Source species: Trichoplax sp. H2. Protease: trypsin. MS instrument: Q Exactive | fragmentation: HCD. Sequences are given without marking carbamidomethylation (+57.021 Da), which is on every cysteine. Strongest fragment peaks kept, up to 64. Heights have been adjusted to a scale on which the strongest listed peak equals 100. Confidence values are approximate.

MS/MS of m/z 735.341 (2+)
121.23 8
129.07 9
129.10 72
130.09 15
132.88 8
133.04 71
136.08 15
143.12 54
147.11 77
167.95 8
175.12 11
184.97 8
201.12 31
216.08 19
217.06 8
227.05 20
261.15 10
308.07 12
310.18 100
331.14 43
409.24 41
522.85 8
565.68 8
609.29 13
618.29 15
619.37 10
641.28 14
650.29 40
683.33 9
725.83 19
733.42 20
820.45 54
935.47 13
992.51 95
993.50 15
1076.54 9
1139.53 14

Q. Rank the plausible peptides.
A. GICM(+15.99)GDSGGPLVYK
Certainty: 99%
Other candidates: none found

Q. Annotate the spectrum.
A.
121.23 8 unassigned
129.07 9 unassigned
129.10 72 y1-18
130.09 15 y1-17
132.88 8 unassigned
133.04 71 imm. C(cam)
136.08 15 imm. Y
143.12 54 a2
147.11 77 y1
167.95 8 unassigned
175.12 11 unassigned
184.97 8 unassigned
201.12 31 unassigned
216.08 19 unassigned
217.06 8 unassigned
227.05 20 unassigned
261.15 10 unassigned
308.07 12 internal CM(+15.99)
310.18 100 y2
331.14 43 b3
409.24 41 y3
522.85 8 unassigned
565.68 8 unassigned
609.29 13 unassigned
618.29 15 y12-64^2
619.37 10 unassigned
641.28 14 y12-18^2
650.29 40 y12^2
683.33 9 unassigned
725.83 19 unassigned
733.42 20 y7
820.45 54 y8
935.47 13 y9
992.51 95 y10
993.50 15 unassigned
1076.54 9 unassigned
1139.53 14 y11

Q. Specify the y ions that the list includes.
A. y1, y2, y3, y7, y8, y9, y10, y11 and y12.

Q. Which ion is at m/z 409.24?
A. m/z 409.24 = y3; the last 3 residues (VYK), charge 1+.

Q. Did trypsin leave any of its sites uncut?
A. None.